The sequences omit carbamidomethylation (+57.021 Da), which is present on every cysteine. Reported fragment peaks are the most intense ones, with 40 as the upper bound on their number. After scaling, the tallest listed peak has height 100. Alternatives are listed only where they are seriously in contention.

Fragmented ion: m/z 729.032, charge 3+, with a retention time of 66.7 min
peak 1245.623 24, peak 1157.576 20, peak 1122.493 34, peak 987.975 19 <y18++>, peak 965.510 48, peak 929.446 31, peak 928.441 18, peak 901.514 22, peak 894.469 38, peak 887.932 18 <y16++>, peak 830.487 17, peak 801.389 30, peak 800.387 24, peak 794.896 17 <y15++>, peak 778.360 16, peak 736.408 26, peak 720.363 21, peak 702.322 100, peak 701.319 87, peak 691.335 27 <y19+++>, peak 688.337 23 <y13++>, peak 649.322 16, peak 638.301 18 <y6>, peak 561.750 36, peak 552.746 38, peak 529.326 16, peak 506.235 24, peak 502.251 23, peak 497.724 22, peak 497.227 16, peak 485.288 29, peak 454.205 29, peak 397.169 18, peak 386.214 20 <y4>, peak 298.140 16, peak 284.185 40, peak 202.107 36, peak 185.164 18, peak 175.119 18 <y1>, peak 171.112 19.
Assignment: LPAEWNVLGTDHTLHDGGPR
Conf.: 0.90
Competing matches: -
Elemental formula: C96H145N29O30
Monoisotopic mass: 2184.0712 Da
Bond coverage: 8 of 19
Protein: A-kinase anchor protein 13 (Akap13, E9Q394)
Location: 145-164
Protein's organism: Mus musculus

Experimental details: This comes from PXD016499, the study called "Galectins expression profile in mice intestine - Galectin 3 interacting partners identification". Organism of origin: Mus musculus. Sample details: strain: C57BL/6; material: jejunum enterocytes. Proteins were subjected to digestion with trypsin. Fragmentation method: HCD.